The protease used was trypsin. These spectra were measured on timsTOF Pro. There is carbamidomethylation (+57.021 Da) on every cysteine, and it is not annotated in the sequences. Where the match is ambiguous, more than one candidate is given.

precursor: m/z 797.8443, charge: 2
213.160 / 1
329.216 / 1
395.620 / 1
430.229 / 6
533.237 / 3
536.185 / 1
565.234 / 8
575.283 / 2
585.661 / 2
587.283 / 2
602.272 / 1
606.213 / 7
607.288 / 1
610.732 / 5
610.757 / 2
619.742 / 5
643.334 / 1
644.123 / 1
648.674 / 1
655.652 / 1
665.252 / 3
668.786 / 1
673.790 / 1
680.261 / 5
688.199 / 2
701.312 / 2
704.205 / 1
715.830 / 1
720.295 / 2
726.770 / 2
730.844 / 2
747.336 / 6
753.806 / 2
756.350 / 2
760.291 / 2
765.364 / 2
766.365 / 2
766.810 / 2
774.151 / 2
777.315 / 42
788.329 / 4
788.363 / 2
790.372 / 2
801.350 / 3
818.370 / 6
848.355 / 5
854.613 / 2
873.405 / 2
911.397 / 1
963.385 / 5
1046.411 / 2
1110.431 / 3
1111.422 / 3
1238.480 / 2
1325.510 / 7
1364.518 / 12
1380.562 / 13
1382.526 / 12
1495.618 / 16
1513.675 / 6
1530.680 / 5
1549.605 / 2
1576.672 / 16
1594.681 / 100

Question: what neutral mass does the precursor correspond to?
Take the m/z, subtract 1.00728, multiply what remains by 2, and you get 1593.674 Da.

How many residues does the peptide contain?
Length: 14 residues.

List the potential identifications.
VLGSQM[Oxidation]DAPDTCER
Est. probability: 99%

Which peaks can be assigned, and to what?
213.160 b2, 565.234 y4, 610.732 y10-H2O++, 619.742 y10++, 680.261 y5, 747.336 b7, 760.291 y6-NH3, 777.315 y6, 790.372 a8, 801.350 b8-NH3, 818.370 b8, 848.355 y7, 963.385 y8, 1110.431 y9, 1238.480 y10, 1325.510 y11, 1364.518 y12-H2O, 1382.526 y12, 1495.618 y13, 1594.681 precursor

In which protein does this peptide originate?
Prosaposin (sftpbb, A0A060WNS2, Oncorhynchus mykiss), residues 301 to 314 (other genes whose proteins hold it: 2).

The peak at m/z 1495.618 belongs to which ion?
The m/z 1495.618 peak is y13, meaning the last 13 residues (LGSQMDAPDTCER), charge 1+.